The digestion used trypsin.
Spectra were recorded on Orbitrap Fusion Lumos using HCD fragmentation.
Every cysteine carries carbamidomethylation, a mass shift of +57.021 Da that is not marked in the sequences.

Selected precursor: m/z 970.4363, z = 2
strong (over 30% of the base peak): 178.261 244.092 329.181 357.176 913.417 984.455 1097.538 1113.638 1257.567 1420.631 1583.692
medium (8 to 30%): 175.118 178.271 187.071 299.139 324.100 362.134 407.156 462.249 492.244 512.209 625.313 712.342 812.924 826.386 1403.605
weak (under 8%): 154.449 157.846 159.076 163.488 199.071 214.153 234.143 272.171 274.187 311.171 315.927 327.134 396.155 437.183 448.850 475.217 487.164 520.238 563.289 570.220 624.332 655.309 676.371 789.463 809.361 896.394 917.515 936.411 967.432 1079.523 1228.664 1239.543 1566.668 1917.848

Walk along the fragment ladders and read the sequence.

The precursor ion at m/z 970.4363 carries charge 2+, so its neutral mass is 1938.858 Da.

y series (read from the C-terminus; start 19.018, water plus a proton):
y1 175.118: +156.100 = R
y2 274.187: +99.069 = V
y4 462.249: +188.062 = tentatively G + M, or S + T, order unknown
y5 625.313: +163.064 = Y
y6 712.342: +87.029 = S
y7 826.386: +114.044 = N
y8 913.417: +87.031 = S
y9 984.455: +71.038 = A
y10 1097.538: +113.083 = L/I
y11 1257.567: +160.029 = C(+57.02)
y12 1420.631: +163.064 = Y
y13 1583.692: +163.061 = Y
From: last y ion; to: whole peptide (MH+); difference: 356.17 = a gap of unknown composition

With a proton (1.007) as the starting point, the b ladder from the N-terminus reads:
b 187.071: +186.064 = tentatively W, or A + D, or E + G, order unknown
b 244.092: +57.021 = G
b 357.176: +113.084 = L/I
b 520.238: +163.062 = Y

These singly charged ions give only part of the sequence: (186.064 Da)GLYYCLASNSY(188.062 Da)VR. Leu and Ile weigh the same, so both are written L.

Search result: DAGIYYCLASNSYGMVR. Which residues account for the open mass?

DA accounts for the 186.064 gap (calc. 186.064).
GM accounts for the 188.062 gap (calc. 188.062).
The peptide's calculated mass is 1938.860 Da.

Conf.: near certain
Annotated peaks: [(175.118, "y1"), (274.187, "y2"), (462.249, "y4"), (625.313, "y5"), (712.342, "y6"), (826.386, "y7"), (913.417, "y8"), (984.455, "y9"), (1097.538, "y10"), (1257.567, "y11"), (1420.631, "y12"), (1583.692, "y13"), (187.071, "b2"), (244.092, "b3"), (357.176, "b4"), (520.238, "b5"), (809.361, "y7-NH3"), (896.394, "y8-NH3"), (967.432, "y9-NH3"), (1079.523, "y10-H2O"), (1403.605, "y12-NH3"), (1566.668, "y13-NH3"), (159.076, "a2"), (329.181, "a4"), (492.244, "a5"), (299.139, "int. YY-CO"), (324.100, "int. YC"), (327.134, "int. YY"), (437.183, "int. YCL"), (487.164, "int. YYC")]